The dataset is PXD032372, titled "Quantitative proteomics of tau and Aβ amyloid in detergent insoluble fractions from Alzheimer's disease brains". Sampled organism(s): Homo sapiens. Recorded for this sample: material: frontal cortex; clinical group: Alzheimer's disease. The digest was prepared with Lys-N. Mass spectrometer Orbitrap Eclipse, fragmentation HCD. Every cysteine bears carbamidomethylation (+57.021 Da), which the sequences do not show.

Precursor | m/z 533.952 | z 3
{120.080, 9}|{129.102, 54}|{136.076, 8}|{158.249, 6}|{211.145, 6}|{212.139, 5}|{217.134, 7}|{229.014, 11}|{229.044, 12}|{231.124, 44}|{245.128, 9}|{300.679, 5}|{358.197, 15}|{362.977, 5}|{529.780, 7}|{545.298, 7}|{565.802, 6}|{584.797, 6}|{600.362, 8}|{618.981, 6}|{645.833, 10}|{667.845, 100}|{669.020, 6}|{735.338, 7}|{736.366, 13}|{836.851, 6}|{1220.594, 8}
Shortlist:
1) KHPFFLDDRRTPA, strong
Modifications: none | Formula: C73H110N22O19 | Calculated mass: 1598.8318 Da | Share of listed intensity explained: 47% | Bond coverage: 4 of 12 | Protein: Acid ceramidase (ASAH1, Q13510) | Protein's organism: Homo sapiens | Observed mass: 1598.834 Da | Residues whose order the peaks leave open: P3-D7, R9-A13
Marked peaks: {"y11²⁺": 667.845, "y6²⁺": 358.197, "y12²⁺": 736.366, "internal PF": 245.128, "F immonium": 120.080, "y5": 600.362, "y10-NH3": 1220.594, "internal PF-CO": 217.134, "internal PFFLDD": 735.338, "y5²⁺": 300.679}